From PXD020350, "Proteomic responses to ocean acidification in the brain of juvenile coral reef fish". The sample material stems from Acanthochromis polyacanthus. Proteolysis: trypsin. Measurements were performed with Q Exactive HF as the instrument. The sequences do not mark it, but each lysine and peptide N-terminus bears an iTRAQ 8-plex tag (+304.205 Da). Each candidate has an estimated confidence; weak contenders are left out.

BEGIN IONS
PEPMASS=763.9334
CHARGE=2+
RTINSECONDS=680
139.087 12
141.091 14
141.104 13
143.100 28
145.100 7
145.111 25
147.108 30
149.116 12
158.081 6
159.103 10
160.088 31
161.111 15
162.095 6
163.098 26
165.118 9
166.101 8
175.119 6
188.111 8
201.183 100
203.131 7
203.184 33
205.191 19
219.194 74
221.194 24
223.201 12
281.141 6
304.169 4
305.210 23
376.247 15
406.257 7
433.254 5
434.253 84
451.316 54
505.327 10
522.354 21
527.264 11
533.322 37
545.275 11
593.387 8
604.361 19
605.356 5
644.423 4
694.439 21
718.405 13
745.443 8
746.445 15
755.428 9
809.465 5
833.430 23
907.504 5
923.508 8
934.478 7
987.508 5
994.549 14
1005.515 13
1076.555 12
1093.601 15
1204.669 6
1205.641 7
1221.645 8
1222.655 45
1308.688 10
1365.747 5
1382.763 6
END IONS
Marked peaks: 451.316 = y1, 522.354 = y2, 593.387 = y3, 694.439 = y4, 809.465 = y5, 923.508 = y6, 994.549 = y7, 1093.601 = y8, 434.253 = b1, 533.322 = b2, 604.361 = b3, 718.405 = b4, 833.430 = b5, 934.478 = b6, 1005.515 = b7, 1076.555 = b8, 987.508 = b7-18, 406.257 = a1, 505.327 = a2, 755.428 = p-17(2+), 305.210 = cleaved tag
Best hit: EVANDTAAK
Chance of being right: 99%
Modified residues: only the fixed ones | Formula: C51[13C]14H111N17[15N]2O22 | Monoisotopic mass: 1525.8561 Da | Error: -2.6 ppm | Share of listed intensity explained: 36% | Protein match: Brain abundant membrane attached signal protein 1 (A0A3Q1H150) | Protein positions: 52-60 | Observed mass: 1525.852 Da | Stretches of unproven order: none